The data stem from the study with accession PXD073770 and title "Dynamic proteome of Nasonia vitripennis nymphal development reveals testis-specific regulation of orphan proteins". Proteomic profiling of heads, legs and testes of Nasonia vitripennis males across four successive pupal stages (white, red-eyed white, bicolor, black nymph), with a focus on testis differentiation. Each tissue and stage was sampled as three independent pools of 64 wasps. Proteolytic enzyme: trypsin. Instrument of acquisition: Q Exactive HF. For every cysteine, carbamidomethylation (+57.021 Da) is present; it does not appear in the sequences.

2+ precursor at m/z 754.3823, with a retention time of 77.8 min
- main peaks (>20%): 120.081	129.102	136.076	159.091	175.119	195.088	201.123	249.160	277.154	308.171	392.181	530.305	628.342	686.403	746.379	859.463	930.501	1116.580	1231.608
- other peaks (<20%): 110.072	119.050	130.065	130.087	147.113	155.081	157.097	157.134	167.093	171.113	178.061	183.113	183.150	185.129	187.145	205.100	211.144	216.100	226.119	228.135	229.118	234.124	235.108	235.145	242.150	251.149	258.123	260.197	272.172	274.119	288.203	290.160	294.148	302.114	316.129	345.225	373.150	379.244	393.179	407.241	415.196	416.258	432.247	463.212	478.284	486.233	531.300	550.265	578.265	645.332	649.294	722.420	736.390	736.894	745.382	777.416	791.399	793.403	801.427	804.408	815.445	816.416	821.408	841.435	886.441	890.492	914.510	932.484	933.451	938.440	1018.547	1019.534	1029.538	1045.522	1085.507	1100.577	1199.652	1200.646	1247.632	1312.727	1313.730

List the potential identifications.
YLDWALTDNAGIR (confidence 0.99)

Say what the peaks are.
175.119 [y1], 288.203 [y2], 345.225 [y3], 416.258 [y4], 530.305 [y5], 645.332 [y6], 746.379 [y7], 859.463 [y8], 930.501 [y9], 1116.580 [y10], 1231.608 [y11], 277.154 [b2], 392.181 [b3], 578.265 [b4], 649.294 [b5], 249.160 [a2], 550.265 [a4], 745.382 [prec-H2O²⁺], 157.134 [AL-CO internal], 171.113 [GI internal], 185.129 [AL internal], 201.123 [LD-CO internal], 229.118 [LD internal], 242.150 [AGI internal], 258.123 [WA internal], 274.119 [DW-CO internal], 302.114 [DW internal], 373.150 [DWA internal], 415.196 [LDW internal], 486.233 [LDWA internal], 136.076 [imm Y], 159.091 [imm W]
Further peaks fit a co-eluting peptide: GHLVADLDPLGIMR (2+, m/z 753.91): 195.088 [b2], 308.171 [b3], 407.241 [b4], 686.403 [y6], 801.427 [y7], 914.510 [y8], 1029.538 [y9], 1100.577 [y10], 1199.652 [y11], 1312.727 [y12]